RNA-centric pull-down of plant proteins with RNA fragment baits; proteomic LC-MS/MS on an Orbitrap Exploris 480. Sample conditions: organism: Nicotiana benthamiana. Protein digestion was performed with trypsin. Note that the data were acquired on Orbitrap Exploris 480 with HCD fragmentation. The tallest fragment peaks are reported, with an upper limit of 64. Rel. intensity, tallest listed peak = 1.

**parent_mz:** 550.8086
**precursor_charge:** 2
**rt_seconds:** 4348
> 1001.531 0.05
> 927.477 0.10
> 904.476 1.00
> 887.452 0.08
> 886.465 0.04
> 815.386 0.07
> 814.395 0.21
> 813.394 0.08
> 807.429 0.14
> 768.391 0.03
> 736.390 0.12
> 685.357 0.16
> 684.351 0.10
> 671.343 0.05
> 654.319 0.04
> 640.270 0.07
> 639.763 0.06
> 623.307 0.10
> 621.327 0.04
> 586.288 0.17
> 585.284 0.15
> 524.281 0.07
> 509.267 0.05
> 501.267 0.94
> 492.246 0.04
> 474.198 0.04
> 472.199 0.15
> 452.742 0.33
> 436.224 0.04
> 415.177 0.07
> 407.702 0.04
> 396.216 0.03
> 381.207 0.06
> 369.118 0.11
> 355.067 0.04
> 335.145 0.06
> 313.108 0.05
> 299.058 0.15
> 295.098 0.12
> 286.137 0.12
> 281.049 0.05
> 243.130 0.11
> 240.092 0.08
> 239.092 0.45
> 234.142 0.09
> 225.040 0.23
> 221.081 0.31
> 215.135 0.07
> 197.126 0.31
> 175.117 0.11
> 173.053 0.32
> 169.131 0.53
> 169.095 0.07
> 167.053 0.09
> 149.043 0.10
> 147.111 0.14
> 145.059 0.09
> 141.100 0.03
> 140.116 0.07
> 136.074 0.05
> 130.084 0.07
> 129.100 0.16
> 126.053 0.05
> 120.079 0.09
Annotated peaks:
- 147.11: y1 +K
- 234.14: y2 +S
- 381.21: y3 +F
- 509.27: y4 +Q
- 623.31: y5 +N
- 736.39: y6 +L
- 807.43: y7 +A
- 904.48: y8 +P
- 452.74: y8++
- 1001.53: y9 +P
- 501.27: y9++
- 197.13: b2 +VP
- 129.10: y1-H2O
- 130.08: y1-NH3
- 886.47: y8-H2O
- 887.45: y8-NH3
- 169.13: a2
- 141.10: int(PA-CO)
- 169.10: int(PA)
- 396.22: int(PALN)
- 621.33: int(PPALNQ)
- 671.34: int(PALNQF)
- 120.08: immonium F
Rank 1: VPPALNQFSK
ID confidence: near certain, 99%
Bonds covered: 9 of 9 | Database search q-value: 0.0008